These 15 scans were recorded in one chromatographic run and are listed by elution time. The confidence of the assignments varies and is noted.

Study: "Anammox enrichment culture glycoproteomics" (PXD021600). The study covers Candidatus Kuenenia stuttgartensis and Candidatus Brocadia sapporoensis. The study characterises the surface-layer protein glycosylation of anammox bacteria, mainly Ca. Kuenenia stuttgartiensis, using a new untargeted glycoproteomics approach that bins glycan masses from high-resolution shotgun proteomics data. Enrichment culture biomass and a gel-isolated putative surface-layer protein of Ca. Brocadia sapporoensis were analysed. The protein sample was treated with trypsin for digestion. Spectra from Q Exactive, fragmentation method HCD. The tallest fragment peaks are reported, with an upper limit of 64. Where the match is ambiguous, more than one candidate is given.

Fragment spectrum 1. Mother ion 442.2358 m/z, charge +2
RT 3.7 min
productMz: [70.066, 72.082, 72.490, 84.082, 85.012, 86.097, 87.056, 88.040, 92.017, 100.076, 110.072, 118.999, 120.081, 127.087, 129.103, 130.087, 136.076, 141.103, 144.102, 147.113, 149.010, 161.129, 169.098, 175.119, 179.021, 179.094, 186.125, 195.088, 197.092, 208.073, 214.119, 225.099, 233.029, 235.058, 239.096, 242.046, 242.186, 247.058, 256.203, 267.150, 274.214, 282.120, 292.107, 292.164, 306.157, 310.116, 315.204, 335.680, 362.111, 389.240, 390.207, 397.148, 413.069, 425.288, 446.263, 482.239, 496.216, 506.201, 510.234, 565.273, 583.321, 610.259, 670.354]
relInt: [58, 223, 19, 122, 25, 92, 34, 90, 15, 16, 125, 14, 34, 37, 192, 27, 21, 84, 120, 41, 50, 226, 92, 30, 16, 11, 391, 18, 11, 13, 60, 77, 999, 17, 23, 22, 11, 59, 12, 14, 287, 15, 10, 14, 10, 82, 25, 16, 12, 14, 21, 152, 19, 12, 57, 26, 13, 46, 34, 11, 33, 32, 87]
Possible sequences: unidentified

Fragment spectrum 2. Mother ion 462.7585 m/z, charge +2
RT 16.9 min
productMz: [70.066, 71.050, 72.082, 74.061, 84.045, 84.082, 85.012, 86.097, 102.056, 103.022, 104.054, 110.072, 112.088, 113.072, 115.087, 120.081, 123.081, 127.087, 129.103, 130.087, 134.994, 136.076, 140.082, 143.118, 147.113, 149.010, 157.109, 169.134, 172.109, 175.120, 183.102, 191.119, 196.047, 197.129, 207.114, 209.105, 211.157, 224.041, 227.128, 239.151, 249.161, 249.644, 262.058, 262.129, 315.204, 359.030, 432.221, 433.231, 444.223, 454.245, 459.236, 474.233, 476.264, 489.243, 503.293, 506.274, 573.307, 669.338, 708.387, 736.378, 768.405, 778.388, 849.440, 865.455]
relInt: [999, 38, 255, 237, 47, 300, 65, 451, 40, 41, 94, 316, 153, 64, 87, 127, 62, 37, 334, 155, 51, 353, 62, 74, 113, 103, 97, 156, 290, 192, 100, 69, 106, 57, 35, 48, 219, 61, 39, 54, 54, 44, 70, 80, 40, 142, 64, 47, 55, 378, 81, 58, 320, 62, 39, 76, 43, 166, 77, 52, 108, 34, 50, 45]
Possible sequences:
1. RVYGPYR(me) | 0.90
Peak assignments: 506.27 (y4); 669.34 (y5); 768.41 (y6); 476.26 (b4); 736.38 (b6); 172.11 (y1-NH3); 432.22 (y3-NH3); 489.24 (y4-NH3); 239.15 (b2-NH3); 459.24 (b4-NH3); 708.39 (a6); 454.25 (precursor-NH3²⁺); 70.07 (P immonium); 72.08 (V immonium); 112.09 (R-NH3 immonium); 136.08 (Y immonium)

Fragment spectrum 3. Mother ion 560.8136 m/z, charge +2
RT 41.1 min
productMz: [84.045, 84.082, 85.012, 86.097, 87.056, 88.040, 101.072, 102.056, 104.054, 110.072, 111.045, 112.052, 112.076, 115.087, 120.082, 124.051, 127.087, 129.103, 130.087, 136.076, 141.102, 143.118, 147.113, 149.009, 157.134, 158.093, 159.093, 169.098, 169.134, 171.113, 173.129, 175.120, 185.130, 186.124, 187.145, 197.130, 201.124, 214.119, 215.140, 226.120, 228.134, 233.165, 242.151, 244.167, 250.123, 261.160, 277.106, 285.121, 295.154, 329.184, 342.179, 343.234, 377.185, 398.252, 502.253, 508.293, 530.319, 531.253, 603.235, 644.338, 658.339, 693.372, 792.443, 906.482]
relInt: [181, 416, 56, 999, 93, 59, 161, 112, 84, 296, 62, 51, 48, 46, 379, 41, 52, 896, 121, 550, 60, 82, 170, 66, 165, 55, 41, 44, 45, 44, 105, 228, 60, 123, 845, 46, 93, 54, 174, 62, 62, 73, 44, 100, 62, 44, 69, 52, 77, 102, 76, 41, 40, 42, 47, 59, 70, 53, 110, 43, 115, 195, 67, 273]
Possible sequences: not identified

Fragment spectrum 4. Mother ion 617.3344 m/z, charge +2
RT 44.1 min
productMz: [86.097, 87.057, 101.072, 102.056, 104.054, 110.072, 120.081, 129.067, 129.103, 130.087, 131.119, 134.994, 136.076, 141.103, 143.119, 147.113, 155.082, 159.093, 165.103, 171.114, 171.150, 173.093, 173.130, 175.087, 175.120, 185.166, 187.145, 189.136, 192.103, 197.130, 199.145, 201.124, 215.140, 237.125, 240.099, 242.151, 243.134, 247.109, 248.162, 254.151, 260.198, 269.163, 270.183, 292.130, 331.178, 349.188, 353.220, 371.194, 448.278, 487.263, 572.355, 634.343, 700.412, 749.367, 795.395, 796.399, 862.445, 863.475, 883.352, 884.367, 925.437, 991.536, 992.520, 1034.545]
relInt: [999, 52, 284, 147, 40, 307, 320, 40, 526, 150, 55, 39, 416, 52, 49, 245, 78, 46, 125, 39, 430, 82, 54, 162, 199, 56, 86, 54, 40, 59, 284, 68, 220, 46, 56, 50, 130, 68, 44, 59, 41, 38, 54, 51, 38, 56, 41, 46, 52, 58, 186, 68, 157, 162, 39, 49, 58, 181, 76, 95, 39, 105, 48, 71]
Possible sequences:
1. LEQYQGNVLR(me) | 0.55
2. another sequence or form | 0.45
Peak assignments: 189.14 (y1); 572.36 (y5); 700.41 (y6); 863.48 (y7); 991.54 (y8); 243.13 (b2); 371.19 (b3); 215.14 (a2); 86.10 (L/I immonium); 87.06 (N immonium); 101.07 (Q immonium); 102.06 (E immonium); 136.08 (Y immonium)

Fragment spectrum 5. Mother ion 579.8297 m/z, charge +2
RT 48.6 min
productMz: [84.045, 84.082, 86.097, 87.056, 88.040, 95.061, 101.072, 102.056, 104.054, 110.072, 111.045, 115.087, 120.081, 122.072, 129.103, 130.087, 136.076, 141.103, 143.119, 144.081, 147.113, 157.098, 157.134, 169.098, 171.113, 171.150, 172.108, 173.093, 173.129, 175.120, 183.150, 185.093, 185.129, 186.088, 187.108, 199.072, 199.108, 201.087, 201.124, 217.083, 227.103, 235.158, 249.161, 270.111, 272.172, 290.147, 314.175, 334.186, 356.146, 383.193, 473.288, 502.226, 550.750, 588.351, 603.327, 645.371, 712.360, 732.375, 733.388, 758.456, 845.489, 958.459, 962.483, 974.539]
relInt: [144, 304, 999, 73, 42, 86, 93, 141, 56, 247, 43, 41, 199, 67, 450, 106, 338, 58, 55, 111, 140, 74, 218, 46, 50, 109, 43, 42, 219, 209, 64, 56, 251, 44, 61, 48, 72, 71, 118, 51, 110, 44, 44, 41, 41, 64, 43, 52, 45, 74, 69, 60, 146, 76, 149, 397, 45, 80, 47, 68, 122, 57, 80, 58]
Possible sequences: no peptide assigned

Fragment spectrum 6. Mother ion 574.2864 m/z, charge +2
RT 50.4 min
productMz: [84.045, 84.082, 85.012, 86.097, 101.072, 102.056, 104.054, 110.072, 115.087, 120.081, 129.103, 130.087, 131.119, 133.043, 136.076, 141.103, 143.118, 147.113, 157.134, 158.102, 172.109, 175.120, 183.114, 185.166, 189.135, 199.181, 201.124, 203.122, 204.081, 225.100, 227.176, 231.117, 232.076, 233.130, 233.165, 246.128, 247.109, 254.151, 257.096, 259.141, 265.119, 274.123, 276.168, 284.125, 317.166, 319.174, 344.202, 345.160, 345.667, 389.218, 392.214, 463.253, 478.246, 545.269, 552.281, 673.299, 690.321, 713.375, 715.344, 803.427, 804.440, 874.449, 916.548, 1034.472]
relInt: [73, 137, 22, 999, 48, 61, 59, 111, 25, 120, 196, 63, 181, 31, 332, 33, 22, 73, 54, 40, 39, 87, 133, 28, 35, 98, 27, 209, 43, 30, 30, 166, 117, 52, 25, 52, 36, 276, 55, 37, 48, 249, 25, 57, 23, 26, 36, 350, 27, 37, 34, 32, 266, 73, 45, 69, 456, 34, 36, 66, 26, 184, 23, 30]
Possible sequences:
1. IC(cam)AIPDAMSR(me) | 0.90
Peak assignments: 189.14 (y1); 276.17 (y2); 478.25 (y4); 690.32 (y6); 345.67 (y6²⁺); 874.45 (y8); 1034.47 (y9); 274.12 (b2); 345.16 (b3); 172.11 (y1-NH3); 259.14 (y2-NH3); 673.30 (y6-NH3); 246.13 (a2); 317.17 (a3); 204.08 (int. C(cam)A-CO); 232.08 (int. C(cam)A); 284.13 (int. PDA); 86.10 (L/I immonium); 104.05 (M immonium); 133.04 (C(cam) immonium)

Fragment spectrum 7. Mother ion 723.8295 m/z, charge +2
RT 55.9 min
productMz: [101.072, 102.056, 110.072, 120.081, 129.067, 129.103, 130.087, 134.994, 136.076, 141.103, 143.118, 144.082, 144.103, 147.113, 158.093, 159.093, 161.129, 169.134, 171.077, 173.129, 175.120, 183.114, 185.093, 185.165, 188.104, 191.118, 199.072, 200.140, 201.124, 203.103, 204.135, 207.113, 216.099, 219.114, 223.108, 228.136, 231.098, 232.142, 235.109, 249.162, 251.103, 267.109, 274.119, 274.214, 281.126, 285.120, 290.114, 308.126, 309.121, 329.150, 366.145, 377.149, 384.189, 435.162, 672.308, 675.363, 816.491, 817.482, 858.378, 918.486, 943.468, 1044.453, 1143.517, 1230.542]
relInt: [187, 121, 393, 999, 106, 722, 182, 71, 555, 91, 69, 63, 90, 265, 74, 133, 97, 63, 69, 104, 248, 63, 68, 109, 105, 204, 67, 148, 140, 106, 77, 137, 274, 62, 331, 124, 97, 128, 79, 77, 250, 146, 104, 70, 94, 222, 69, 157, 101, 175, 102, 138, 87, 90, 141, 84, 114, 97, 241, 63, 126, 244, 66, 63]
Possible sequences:
1. NTSVWGEGGYYGR isolated at M+1 | 0.99
Peak assignments: 175.12 (y1); 232.14 (y2); 672.31 (y6); 858.38 (y8); 1044.45 (y9); 1143.52 (y10); 1230.54 (y11); 216.10 (b2); 158.09 (y1-NH3); 199.07 (b2-NH3); 285.12 (b3-H2O); 384.19 (b4-H2O); 188.10 (a2); 102.06 (E immonium); 136.08 (Y immonium); 159.09 (W immonium)

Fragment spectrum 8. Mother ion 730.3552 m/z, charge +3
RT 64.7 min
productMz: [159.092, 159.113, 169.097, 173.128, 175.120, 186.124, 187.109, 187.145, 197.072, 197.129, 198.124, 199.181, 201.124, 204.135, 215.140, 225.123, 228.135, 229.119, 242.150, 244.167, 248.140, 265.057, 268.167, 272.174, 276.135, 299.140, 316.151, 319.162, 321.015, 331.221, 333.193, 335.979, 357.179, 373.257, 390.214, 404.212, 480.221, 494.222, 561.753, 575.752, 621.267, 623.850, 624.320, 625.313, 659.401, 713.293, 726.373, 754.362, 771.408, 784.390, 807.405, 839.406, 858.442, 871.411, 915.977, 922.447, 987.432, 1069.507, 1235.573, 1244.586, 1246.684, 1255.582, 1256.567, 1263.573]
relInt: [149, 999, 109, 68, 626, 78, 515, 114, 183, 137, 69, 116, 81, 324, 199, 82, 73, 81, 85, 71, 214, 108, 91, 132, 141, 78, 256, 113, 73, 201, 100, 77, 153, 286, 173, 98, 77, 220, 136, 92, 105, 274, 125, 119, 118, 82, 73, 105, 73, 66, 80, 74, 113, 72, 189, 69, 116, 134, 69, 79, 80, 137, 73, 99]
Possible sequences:
1. SVELQ(deam)DTGLGQHSGGM(ox)LAGWK isolated at M+1 | 0.45
2. SVELQDTGLGQHSGGM(ox)LAGWK isolated at M+2 | 0.20
3. another sequence or form | 0.35
Deamidation and a 13C precursor both add about 1 Da.
Peak assignments (top candidate): 333.19 (y2); 390.21 (y3); 922.45 (y9); 1244.59 (y12); 187.11 (b2); 316.15 (b3); 871.41 (y17-H2O²⁺); 169.10 (b2-H2O); 159.11 (a2); 228.14 (int. GLG); 242.15 (int. LAG); 159.09 (W immonium)

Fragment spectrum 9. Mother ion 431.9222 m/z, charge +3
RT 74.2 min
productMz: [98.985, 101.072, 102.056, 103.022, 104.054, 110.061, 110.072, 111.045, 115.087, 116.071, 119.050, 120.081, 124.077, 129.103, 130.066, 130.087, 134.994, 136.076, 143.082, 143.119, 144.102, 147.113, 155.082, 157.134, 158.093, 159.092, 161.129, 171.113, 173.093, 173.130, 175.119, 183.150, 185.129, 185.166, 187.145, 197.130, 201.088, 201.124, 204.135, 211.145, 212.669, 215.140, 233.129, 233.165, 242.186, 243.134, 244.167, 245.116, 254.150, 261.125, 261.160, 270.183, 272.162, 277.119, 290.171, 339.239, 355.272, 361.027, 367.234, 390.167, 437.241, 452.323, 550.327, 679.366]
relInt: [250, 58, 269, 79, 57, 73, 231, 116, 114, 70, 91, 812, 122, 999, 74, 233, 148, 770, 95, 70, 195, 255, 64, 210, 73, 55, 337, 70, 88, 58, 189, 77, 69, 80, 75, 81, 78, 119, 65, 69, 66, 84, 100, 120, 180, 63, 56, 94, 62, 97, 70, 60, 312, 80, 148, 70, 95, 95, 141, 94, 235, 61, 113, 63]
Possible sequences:
1. LKIPYEIFE(me)K | 0.90
Peak assignments: 147.11 (y1); 290.17 (y2); 437.24 (y3); 550.33 (y4); 679.37 (y5); 242.19 (b2); 355.27 (b3); 452.32 (b4); 129.10 (y1-H2O); 130.09 (y1-NH3); 272.16 (y2-H2O); 339.24 (int. KIP); 390.17 (int. PYE); 102.06 (E immonium); 120.08 (F immonium); 136.08 (Y immonium)

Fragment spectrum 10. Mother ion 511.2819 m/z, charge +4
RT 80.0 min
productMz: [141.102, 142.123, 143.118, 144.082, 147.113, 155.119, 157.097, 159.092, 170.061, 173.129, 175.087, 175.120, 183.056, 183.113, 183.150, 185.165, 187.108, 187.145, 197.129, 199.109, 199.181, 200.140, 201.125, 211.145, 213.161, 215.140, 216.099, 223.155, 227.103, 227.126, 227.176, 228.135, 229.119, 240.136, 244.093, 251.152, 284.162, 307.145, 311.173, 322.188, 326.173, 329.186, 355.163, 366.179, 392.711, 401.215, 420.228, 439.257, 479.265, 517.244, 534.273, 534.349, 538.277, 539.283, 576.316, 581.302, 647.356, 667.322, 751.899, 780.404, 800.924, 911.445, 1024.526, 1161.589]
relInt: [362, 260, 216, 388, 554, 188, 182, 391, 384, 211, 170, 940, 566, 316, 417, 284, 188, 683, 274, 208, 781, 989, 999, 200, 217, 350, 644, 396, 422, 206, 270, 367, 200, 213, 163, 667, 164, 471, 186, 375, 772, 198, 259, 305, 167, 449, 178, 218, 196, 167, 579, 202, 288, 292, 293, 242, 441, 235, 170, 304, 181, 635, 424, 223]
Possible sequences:
1. ITNIPLDIHLMIEHPER isolated at M+1 | 0.99
Peak assignments: 175.12 (y1); 401.22 (y3); 538.28 (y4); 667.32 (y5); 780.40 (y6); 911.45 (y7); 1024.53 (y8); 1161.59 (y9); 581.30 (y9²⁺); 751.90 (y12²⁺); 215.14 (b2); 329.19 (b3); 197.13 (b2-H2O); 311.17 (b3-H2O); 187.15 (a2); 326.17 (int. PLD); 366.18 (int. DIH); 439.26 (int. IPLD); 479.27 (int. LDIH); 576.32 (int. PLDIH); 539.28 (y4 M+1)

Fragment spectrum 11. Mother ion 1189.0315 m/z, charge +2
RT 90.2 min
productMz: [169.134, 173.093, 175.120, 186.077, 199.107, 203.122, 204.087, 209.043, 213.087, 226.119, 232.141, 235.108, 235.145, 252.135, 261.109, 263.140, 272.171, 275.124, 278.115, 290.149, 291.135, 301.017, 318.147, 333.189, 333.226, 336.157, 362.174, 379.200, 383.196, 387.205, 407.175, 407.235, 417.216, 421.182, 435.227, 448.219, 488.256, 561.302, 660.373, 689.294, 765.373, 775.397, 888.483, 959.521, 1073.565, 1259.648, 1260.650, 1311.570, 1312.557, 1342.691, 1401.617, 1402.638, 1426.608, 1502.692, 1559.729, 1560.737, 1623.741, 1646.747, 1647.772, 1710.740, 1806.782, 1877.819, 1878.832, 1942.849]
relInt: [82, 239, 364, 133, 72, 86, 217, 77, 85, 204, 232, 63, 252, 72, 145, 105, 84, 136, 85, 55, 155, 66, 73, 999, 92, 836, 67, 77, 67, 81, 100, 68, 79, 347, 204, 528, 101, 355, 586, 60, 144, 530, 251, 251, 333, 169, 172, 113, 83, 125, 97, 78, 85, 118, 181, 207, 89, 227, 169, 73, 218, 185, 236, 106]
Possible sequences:
1. TAYVAC(cam)SGC(cam)M(ox)WNAIDVIDTGR isolated at M+1 | 0.99
Peak assignments: 175.12 (y1); 232.14 (y2); 333.19 (y3); 448.22 (y4); 561.30 (y5); 660.37 (y6); 775.40 (y7); 888.48 (y8); 959.52 (y9); 1073.57 (y10); 1259.65 (y11); 1623.74 (y14); 173.09 (b2); 336.16 (b3); 435.23 (b4); 1342.69 (y12-CH4SO); 1559.73 (y14-CH4SO); 318.15 (b3-H2O); 417.22 (b4-H2O); 488.26 (b5-H2O); 235.11 (int. AY); 235.15 (int. YV-CO); 263.14 (int. YV); 1260.65 (y11 M+1); 1560.74 (y14-CH4SO M+1)

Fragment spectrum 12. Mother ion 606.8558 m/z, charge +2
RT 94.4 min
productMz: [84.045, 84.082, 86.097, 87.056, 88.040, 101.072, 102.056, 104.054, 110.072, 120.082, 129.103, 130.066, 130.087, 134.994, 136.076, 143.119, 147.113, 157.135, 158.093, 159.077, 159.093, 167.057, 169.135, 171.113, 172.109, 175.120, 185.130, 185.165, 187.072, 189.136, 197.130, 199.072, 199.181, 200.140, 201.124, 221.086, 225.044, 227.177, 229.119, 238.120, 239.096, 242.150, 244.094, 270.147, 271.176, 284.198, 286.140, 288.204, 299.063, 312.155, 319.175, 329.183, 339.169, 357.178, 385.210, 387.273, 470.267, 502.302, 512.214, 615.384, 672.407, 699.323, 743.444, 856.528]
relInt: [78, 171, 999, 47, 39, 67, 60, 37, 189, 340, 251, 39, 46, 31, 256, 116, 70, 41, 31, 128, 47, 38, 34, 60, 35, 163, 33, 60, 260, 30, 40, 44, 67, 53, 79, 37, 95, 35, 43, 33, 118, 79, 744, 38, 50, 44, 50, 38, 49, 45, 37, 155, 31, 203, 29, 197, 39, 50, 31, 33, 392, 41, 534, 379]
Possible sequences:
1. DAGLLAGLDVVR(me) | 0.80
2. another sequence or form | 0.20
Peak assignments: 189.14 (y1); 288.20 (y2); 387.27 (y3); 502.30 (y4); 615.38 (y5); 672.41 (y6); 743.44 (y7); 856.53 (y8); 187.07 (b2); 244.09 (b3); 357.18 (b4); 470.27 (b5); 172.11 (y1-NH3); 271.18 (y2-NH3); 339.17 (b4-H2O); 88.04 (a1); 159.08 (a2); 329.18 (a4); 143.12 (int. GL-CO); 157.14 (int. LA-CO); 171.11 (int. GL); 185.13 (int. LA); 199.18 (int. LL-CO); 201.12 (int. LD-CO); 227.18 (int. LL); 229.12 (int. LD); 242.15 (int. AGL); 284.20 (int. GLL); 286.14 (int. GLD); 385.21 (int. GLDV); 86.10 (L/I immonium)

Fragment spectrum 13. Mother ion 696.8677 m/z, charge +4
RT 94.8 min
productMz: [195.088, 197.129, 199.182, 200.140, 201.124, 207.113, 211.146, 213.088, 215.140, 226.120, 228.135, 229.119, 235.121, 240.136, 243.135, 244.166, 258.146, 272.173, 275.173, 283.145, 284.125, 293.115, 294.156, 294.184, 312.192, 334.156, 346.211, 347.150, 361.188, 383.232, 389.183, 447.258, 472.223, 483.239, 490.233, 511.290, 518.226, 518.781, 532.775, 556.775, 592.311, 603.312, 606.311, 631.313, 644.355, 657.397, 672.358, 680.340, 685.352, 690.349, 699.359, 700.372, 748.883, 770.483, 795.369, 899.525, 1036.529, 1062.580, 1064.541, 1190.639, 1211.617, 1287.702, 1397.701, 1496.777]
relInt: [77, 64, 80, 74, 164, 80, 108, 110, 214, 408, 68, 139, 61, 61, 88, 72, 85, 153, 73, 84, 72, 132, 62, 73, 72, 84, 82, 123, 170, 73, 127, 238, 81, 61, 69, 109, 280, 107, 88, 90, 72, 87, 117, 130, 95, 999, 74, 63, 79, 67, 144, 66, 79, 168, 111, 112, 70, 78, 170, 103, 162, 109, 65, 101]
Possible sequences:
1. HGVKEEDIGVFWVPGAYEIPITAQK isolated at M+1 | 0.99
Peak assignments: 275.17 (y2); 346.21 (y3); 447.26 (y4); 657.40 (y6); 770.48 (y7); 899.53 (y8); 1062.58 (y9); 1190.64 (y11); 1287.70 (y12); 644.36 (y12²⁺); 195.09 (b2); 294.16 (b3); 680.34 (b6); 795.37 (b7); 483.24 (b9²⁺); 1064.54 (b10); 532.78 (b10²⁺); 1211.62 (b11); 606.31 (b11²⁺); 1397.70 (b12); 699.36 (b12²⁺); 1496.78 (b13); 748.88 (b13²⁺); 258.15 (y2-NH3); 389.18 (b7-H2O²⁺); 690.35 (b12-H2O²⁺); 197.13 (int. VP); 201.12 (int. DI-CO); 211.15 (int. IP); 215.14 (int. IT); 226.12 (int. PGA); 229.12 (int. DI); 243.14 (int. EI); 293.12 (int. YE); 294.18 (int. PIT-H2O); 312.19 (int. PIT); 334.16 (int. FW); 383.23 (int. PITA); 511.29 (int. PITAQ); 518.23 (int. PGAYE); 631.31 (int. PGAYEI)

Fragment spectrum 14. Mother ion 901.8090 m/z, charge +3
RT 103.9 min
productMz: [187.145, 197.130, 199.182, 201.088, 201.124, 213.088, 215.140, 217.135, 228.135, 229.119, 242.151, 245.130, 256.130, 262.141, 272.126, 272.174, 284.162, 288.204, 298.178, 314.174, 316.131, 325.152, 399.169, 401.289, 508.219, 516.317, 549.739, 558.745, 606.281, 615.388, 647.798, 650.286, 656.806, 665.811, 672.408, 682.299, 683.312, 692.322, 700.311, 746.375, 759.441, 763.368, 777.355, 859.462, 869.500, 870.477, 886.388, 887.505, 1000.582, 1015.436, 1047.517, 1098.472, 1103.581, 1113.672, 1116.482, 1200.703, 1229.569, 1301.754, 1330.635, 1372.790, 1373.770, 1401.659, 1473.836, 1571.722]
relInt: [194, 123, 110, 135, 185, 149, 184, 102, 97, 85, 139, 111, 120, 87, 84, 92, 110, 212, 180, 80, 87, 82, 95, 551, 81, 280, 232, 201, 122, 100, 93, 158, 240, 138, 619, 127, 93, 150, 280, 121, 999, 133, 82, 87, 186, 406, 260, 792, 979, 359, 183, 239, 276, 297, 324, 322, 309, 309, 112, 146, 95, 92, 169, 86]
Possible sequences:
1. EERGPMWETITATSLLQSGVDIIR isolated at M+1 | 0.99
Peak assignments: 288.20 (y2); 401.29 (y3); 516.32 (y4); 615.39 (y5); 672.41 (y6); 759.44 (y7); 887.51 (y8); 1000.58 (y9); 1113.67 (y10); 1200.70 (y11); 1301.75 (y12); 1372.79 (y13); 1473.84 (y14); 700.31 (b6); 886.39 (b7); 1015.44 (b8); 508.22 (b8²⁺); 1116.48 (b9); 558.75 (b9²⁺); 1229.57 (b10); 1330.64 (b11); 665.81 (b11²⁺); 1401.66 (b12); 869.50 (y8-H2O); 870.48 (y8-NH3); 682.30 (b6-H2O); 1098.47 (b9-H2O); 549.74 (b9-H2O²⁺); 606.28 (b10-H2O²⁺); 656.81 (b11-H2O²⁺); 692.32 (b12-H2O²⁺); 1571.72 (b14-H2O); 187.15 (int. TI-CO); 197.13 (int. TI-H2O); 201.12 (int. SL); 215.14 (int. TI); 229.12 (int. DI); 242.15 (int. LQ); 272.13 (int. GVD); 316.13 (int. WE)

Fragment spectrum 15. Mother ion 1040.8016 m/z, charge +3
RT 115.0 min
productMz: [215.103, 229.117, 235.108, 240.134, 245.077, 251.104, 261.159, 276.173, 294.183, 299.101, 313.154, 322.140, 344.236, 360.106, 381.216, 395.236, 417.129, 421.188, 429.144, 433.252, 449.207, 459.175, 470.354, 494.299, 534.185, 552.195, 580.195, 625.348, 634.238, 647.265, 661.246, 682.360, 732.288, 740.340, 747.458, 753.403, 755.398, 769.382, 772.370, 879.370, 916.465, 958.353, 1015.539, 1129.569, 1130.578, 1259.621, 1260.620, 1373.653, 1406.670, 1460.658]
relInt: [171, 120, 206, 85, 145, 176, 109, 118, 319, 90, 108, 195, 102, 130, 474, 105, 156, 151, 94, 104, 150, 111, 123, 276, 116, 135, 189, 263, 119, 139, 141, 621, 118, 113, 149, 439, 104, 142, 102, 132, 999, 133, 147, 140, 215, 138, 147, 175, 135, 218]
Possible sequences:
1. VDEDGYLSYAVDGSGNSDENVYAGM(ox)LSFK isolated at M+2 | 0.80
2. another sequence or form | 0.20
Peak assignments: 294.18 (y2); 381.22 (y3); 494.30 (y4); 215.10 (b2); 459.18 (b4); 879.37 (b8); 276.17 (y2-H2O); 661.25 (b6-H2O)